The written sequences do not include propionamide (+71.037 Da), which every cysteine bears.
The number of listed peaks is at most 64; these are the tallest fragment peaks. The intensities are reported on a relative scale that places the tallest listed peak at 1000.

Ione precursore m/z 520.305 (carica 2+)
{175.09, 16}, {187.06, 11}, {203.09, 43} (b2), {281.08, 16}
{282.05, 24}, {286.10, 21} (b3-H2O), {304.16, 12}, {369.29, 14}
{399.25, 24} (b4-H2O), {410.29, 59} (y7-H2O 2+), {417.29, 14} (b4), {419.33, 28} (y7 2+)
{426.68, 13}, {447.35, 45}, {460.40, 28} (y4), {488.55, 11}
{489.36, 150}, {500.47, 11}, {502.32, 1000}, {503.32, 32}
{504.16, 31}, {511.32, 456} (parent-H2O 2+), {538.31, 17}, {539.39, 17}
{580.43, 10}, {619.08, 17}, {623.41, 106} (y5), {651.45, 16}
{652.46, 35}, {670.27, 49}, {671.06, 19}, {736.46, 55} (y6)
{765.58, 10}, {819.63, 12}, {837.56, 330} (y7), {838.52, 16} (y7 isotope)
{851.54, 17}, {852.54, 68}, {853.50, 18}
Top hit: TTTLYSILK (prob. 99%)
Mods: none | Calculated monoisotopic mass: 1038.5961 Da | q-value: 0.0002 | Neutral mass: 1038.595 Da

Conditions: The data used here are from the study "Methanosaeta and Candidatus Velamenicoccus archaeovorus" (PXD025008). Recorded for this sample: run type: fraction series; organism: Methanosaeta and Candidatus Velamenicoccus archaeovorus (enrichment culture); material: cells; medium: methanogenic medium with limonene as carbon source; extract: 10 000 S pellet (10kS cells); fraction: gel slice 02. For digestion, trypsin was used. The mass spectrometer used was LTQ Orbitrap Velos, with CID as the fragmentation method. MS2 resolution: low (0.5 m/z tolerance).